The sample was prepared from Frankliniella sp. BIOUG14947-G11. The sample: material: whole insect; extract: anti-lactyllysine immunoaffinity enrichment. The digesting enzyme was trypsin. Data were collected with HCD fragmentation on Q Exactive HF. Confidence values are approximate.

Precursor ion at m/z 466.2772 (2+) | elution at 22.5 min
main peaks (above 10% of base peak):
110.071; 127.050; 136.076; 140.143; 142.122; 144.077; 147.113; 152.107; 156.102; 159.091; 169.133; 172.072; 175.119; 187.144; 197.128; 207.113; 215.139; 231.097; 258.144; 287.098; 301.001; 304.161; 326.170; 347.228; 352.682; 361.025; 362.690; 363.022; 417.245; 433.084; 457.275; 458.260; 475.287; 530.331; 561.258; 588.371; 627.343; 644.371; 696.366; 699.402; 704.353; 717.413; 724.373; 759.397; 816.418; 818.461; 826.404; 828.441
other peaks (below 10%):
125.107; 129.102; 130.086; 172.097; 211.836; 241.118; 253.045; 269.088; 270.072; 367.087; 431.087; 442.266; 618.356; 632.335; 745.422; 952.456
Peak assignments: 129.102 = y(1)-H2O | 130.086 = y(1)-NH3 | 147.113 = y(1) | 187.144 = a(2) | 197.128 = b(2)-H2O | 215.139 = b(2) | 326.170 = b(3)-H2O | 347.228 = y(2) | 442.266 = internal LQK(lac) | 457.275 = parent-H2O^2 | 458.260 = y(3)-NH3 | 475.287 = y(3) | 588.371 = y(4) | 699.402 = y(5)-H2O | 717.413 = y(5) | 818.461 = y(6)
Peptide: LTELQK(lac)K
Conf.: very likely, 90%
PTMs: lactylation on K6
Matched intensity: 34%
Backbone bonds with an ion: 6 of 6
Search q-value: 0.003